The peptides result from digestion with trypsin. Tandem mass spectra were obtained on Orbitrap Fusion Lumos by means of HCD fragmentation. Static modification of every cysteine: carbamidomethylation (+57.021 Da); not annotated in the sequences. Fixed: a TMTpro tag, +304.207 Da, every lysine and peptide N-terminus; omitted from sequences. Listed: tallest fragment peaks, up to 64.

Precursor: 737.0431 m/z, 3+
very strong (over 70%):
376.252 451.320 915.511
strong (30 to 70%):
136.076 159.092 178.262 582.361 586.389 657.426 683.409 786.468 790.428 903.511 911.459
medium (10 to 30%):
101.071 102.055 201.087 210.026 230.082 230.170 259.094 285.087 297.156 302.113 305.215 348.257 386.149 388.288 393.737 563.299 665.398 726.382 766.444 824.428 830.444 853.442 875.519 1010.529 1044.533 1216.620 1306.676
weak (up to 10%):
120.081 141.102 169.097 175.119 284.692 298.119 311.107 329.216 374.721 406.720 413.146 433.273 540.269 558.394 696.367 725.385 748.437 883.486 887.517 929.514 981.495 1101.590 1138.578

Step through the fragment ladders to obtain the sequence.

Neutral precursor mass: 2208.107 Da, from m/z 737.0431 at charge 3+.

y series, read from the C-terminus, beginning at water plus a proton (19.018):
y1 451.320: +432.302 = K(+304.21)
y2 582.361: +131.041 = M
y3 683.409: +101.048 = T
y4 830.444: +147.035 = M(+15.99)
From the last y ion up to MH+: 1378.67 = a gap (residues unknown)

b series | from N-terminus | start H+ (1.007):
b1 376.252: +375.245 = A with the terminal +304.21
b3 586.389: +210.137 = tentatively L/I + P, order unknown
b4 657.426: +71.037 = A
b5 786.468: +129.042 = E
b6 915.511: +129.043 = E
b7 1101.590: +186.079 = W
b8 1216.620: +115.030 = D

The complement of y 830.444 lies 163.06 from b 1216.620: Y

Putting the steps together: A<210.137>AEEWDYM[Oxidation]TMK. This is not a full sequence.

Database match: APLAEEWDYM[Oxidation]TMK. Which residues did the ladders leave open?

- PL: calculated 210.137, observed 210.137
Whole peptide: calculated 2208.109 Da, measured 2208.107.

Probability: 99%
Peak identities: 376.252 b1 | 451.320 y1 | 915.511 b6 | 683.409 y3 | 159.092 imm. W | 657.426 b4 | 586.389 b3 | 136.076 imm. Y | 582.361 y2 | 786.468 b5 | 1216.620 b8 | 305.215 intact tag | 102.055 imm. E | 766.444 y4-CH4SO | 830.444 y4 | 302.113 internal WD | 201.087 internal AE | 259.094 internal EE | 1044.533 y6-CH4SO | 348.257 a1 | 665.398 y3-H2O | 929.514 y5-CH4SO | 558.394 a3 | 540.269 internal PLAEE | 887.517 a6 | 311.107 internal YM[Oxidation] | 406.720 y4-H2O++ | 1101.590 b7